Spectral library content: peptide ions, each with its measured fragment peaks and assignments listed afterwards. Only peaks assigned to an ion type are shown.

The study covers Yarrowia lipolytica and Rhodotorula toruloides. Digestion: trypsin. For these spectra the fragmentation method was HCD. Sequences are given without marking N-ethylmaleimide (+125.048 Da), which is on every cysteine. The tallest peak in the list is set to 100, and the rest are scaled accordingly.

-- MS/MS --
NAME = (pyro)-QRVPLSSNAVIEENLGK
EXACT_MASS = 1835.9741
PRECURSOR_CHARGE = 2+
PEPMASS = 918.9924
M/Z	Rel. Int.	Annotation
1148.641	100	b11
1035.556	95	b10
204.133	80	y2
910.481	60	prec-NH3(2+)
802.425	50	y7
1633.845	49	b15
1406.732	44	b13
1520.787	43	b14
909.976	40	prec-H2O(2+)
1277.662	36	b12
1470.755	33	y14
689.345	33	y6
1690.860	32	b16
317.219	31	y3
560.307	29	y5
817.442	28	b15(2+)
808.412	23	b15-H2O(2+)
672.314	23	y6-NH3
147.111	22	y1
Estimated probability: 0.99

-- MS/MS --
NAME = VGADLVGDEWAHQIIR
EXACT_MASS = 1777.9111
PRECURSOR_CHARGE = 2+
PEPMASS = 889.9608
M/Z	Rel. Int.	Annotation
1224.611	100	y10
1323.681	37	y11
666.403	25	y5
456.245	23	b5
1052.571	17	y8
428.248	15	a5
923.522	14	y7
880.954	14	prec-H2O(2+)
718.885	14	y12(2+)
555.307	13	b6
1167.589	13	y9
343.160	12	b4
737.438	11	y6
357.177	9	GADL internal
527.319	8	a6
175.118	8	y1
529.346	7	y4
662.344	7	y11(2+)
840.431	7	y15(2+)
811.919	6	y14(2+)
288.202	5	y2
1604.825	5	b15
776.391	5	y13(2+)
612.805	5	y10(2+)
1491.716	4	b14
Estimated probability: 0.99

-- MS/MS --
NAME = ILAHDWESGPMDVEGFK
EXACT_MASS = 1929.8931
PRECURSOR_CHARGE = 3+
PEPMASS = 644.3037
M/Z	Rel. Int.	Annotation
461.720	100	y8(2+)
922.433	59	y8
694.341	54	y6
825.380	44	y7
1009.472	36	b9
1066.485	31	y10
979.455	28	y9
865.420	26	b7
991.463	21	b9-H2O
736.373	21	b6
490.231	18	y9(2+)
579.313	17	y5
351.202	16	y3
199.179	15	a2
480.245	14	y4
550.298	12	b5
952.451	11	b8
852.871	11	y15(2+)
934.440	9	b8-H2O
227.174	9	b2
909.412	8	y16(2+)
324.130	7	AHD internal
201.105	7	PM-CO internal
843.863	7	y15-H2O(2+)
344.128	7	PMD internal
127.086	7	GP-CO internal
209.102	6	AH internal
496.236	5	b9-H2O(2+)
155.080	5	GP internal
553.767	5	b10(2+)
505.241	5	b9(2+)
147.112	5	y1
435.270	5	b4
253.092	5	HD internal
900.411	4	y16-H2O(2+)
708.383	4	a6
1048.473	4	y10-H2O
433.212	4	b7(2+)
510.210	4	AHDW internal
467.723	4	b8-H2O(2+)
533.748	4	y10(2+)
638.303	4	prec-H2O(3+)
294.182	4	y2
476.729	4	b8(2+)
437.212	4	LAHD internal
229.099	3	PM internal
Estimated probability: 0.99

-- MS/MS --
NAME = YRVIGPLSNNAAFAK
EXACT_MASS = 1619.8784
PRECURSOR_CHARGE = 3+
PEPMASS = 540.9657
M/Z	Rel. Int.	Annotation
589.345	100	b5
822.410	58	y8
799.482	32	b7
735.378	28	y7
343.702	26	b6(2+)
805.390	23	y8-NH3
621.334	18	y6
436.253	17	y4
507.292	16	y5
535.292	15	prec-NH3(3+)
147.111	15	y1
136.074	13	imm(Y)
365.217	13	y3
935.496	13	y9
120.080	12	imm(F)
183.148	12	PL-CO internal
886.510	12	b8
218.148	12	y2
532.323	9	b4
771.486	9	a7
211.142	8	PL internal
129.101	8	y1-H2O
534.962	7	prec-H2O(3+)
443.758	6	b8(2+)
718.354	6	y7-NH3
918.463	5	y9-NH3
593.329	5	b11(2+)
504.330	5	a4
557.798	5	b10(2+)
130.085	4	y1-NH3
1000.559	4	b9
202.082	4	SN internal
Estimated probability: 0.99

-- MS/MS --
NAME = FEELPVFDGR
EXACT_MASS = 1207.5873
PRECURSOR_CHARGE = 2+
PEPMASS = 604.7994
M/Z	Rel. Int.	Annotation
690.357	100	y6
277.118	35	b2
406.161	34	b3
932.483	31	y8
249.123	25	a2
120.080	21	imm(F)
803.436	15	y7
243.133	13	EL internal
232.140	11	y2
345.682	7	y6(2+)
491.253	5	a4
215.138	5	EL-CO internal
494.238	5	y4
519.244	4	b4
1061.522	4	y9
914.469	4	y8-H2O
372.177	4	EEL internal
175.118	4	y1
197.128	4	PV internal
259.093	3	EE internal
169.133	3	PV-CO internal
Estimated probability: 0.99

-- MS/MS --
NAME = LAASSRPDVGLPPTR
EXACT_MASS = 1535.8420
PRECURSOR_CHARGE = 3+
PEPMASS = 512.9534
M/Z	Rel. Int.	Annotation
676.867	100	y13(2+)
712.385	54	y14(2+)
641.349	20	y12(2+)
157.133	15	a2
470.272	13	y4
185.128	11	b2
954.497	7	b10
739.443	5	y7
597.832	4	y11(2+)
235.639	4	y4(2+)
951.528	4	y9
667.860	4	y13-H2O(2+)
175.118	2	y1
1067.584	2	b11
373.220	2	y3
640.376	2	y6
703.379	2	y14-H2O(2+)
159.076	2	AS internal
1039.582	1	a11
926.498	1	a10
453.245	1	y4-NH3
Estimated probability: 0.99